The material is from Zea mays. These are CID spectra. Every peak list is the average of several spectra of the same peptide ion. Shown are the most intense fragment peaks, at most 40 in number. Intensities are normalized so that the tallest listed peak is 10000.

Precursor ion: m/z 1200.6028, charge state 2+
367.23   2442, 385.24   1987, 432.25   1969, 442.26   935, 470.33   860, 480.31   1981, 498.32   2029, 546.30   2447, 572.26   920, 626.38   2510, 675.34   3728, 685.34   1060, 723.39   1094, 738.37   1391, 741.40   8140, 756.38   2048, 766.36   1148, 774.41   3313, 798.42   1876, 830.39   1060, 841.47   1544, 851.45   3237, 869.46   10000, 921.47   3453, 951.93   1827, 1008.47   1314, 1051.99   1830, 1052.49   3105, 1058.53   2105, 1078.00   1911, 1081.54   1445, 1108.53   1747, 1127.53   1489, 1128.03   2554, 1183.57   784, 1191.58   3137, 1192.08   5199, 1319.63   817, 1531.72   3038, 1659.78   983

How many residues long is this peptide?
21 residues in total.

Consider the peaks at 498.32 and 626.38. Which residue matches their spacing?
Here the gap is 128.06, a match for glutamine (Q) with its residue mass of 128.06.

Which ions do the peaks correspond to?
869.46 -> b9; 741.40 -> b7; 1192.08 -> p-NH3++; 675.34 -> y5; 921.47 -> y7; 774.41 -> y6; 851.45 -> b9-H2O; 1191.58 -> p-H2O++; 1052.49 -> y18++ 13C; 1531.72 -> y12; 1128.03 -> b20++ 13C; 626.38 -> b6; 546.30 -> y4; 367.23 -> b4-H2O; 1058.53 -> y8; 498.32 -> b5; 385.24 -> b4; 480.31 -> b5-H2O; 432.25 -> y3; 1078.00 -> b19++; 798.42 -> b8; 1051.99 -> y18++; 951.93 -> y16++; 1108.53 -> y19++; 841.47 -> a9; 1127.53 -> b20++; 1081.54 -> b11; 1008.47 -> y17++; 766.36 -> y12++; 723.39 -> b7-H2O; 830.39 -> y14++; 1659.78 -> y14; 442.26 -> internal LSLQ; 470.33 -> a5; 1319.63 -> y10

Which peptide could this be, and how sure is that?
ALLSLQDGAPDNFHFVENWVK, probability 99%